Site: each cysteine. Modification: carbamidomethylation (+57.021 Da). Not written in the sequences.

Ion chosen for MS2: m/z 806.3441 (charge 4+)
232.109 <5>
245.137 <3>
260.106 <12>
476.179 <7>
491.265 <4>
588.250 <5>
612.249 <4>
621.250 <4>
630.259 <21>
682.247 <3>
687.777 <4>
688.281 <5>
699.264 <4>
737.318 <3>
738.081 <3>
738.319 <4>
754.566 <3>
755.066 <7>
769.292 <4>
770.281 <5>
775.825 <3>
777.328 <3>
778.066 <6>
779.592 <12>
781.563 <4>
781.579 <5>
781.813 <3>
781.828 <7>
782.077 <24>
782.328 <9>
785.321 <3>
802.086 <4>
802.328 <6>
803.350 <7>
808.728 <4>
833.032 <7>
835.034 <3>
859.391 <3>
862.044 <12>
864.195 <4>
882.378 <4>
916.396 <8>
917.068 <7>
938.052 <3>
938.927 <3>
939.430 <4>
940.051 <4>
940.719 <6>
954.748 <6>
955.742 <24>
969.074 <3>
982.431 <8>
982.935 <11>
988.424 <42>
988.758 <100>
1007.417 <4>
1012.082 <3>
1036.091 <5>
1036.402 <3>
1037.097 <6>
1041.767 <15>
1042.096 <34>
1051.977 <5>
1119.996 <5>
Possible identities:
1. VCTDYSCVHHSILLYDCRPEESCHGK - 0.90
Modifications: only the fixed ones
Monoisotopic mass: 3221.3787 Da
Precursor mass error: -9.7 ppm
Share of listed intensity explained: 67%
Cleavages seen: 13 of 25
Precursor neutral mass: 3221.347 Da
Order not fixed by the main ion series: C7-H10, C17-E21, S22-K26
Ions assigned: y24+++ isotope = 988.758; y24+++ = 988.424; y25+++ isotope = 1042.096; y25++++ 2nd isotope = 782.077; b10++ = 630.259; y25+++ = 1041.767; y21+++ = 862.044; b2+ = 260.106; b16++ isotope = 982.935; y25++++ 3rd isotope = 782.328; y22+++ = 916.396; b16++ = 982.431; y25++++ isotope = 781.828; b4+ = 476.179; y20+++ = 833.032; y23+++ = 954.748; y5+ = 588.250; a2+ = 232.109; y11++ isotope = 688.281; y25++++ = 781.579; y15++ isotope = 939.430; b10-H2O++ = 621.250; y14++ = 882.378; precursor-NH3++++ = 802.086; y12++ = 769.292; y11++ = 687.777; y15++ = 938.927

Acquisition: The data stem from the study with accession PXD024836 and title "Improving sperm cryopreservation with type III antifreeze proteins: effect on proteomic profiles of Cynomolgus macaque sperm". Digestion enzyme: trypsin. Instrument: timsTOF Pro.